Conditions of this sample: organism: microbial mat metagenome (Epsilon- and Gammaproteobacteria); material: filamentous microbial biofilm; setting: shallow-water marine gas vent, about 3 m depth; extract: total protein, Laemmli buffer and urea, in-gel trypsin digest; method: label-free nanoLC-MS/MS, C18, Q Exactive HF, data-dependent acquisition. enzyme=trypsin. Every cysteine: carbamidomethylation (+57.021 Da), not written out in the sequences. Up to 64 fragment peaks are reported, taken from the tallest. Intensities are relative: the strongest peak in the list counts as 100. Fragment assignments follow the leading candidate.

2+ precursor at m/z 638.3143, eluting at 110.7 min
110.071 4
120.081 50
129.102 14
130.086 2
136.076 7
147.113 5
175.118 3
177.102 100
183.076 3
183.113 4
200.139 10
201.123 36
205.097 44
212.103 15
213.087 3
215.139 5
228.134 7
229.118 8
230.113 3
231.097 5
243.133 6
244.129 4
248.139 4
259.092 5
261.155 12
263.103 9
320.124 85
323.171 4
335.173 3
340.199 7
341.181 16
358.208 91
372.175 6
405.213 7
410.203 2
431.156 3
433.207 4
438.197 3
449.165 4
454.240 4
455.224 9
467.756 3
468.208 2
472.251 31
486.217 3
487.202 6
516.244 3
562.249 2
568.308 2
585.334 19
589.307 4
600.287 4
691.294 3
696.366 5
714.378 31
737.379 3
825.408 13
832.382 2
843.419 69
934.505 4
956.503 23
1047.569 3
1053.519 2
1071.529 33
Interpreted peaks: 177.102 -> a2, 358.208 -> y3, 320.124 -> b3, 843.419 -> y7, 120.081 -> imm F, 205.097 -> b2, 201.123 -> internal DI-CO, 1071.529 -> y9, 472.251 -> y4, 714.378 -> y6, 956.503 -> y8, 585.334 -> y5, 341.181 -> y3-NH3, 212.103 -> internal NP, 129.102 -> y1-H2O, 825.408 -> y7-H2O, 261.155 -> y2, 200.139 -> internal LN-CO, 455.224 -> y4-NH3, 263.103 -> internal FD, 229.118 -> internal DI, 340.199 -> y3-H2O, 228.134 -> internal LN, 405.213 -> a4, 372.175 -> internal IEE, 487.202 -> internal DIEE, 243.133 -> internal IE, 259.092 -> internal EE, 147.113 -> y1, 215.139 -> internal IE-CO, 696.366 -> y6-H2O, 231.097 -> internal EE-CO, 454.240 -> y4-H2O, 433.207 -> b4, 244.129 -> y2-NH3, 486.217 -> internal EELN, 691.294 -> b6, 130.086 -> y1-NH3, 562.249 -> b5, 1053.519 -> y9-H2O, 568.308 -> y5-NH3
Peptide call: GFDIEELNPNK (high)
Elemental formula: C56H86N14O20; Mass error: -0.2 ppm; Bond coverage: 9 of 10; Observed mass: 1274.614 Da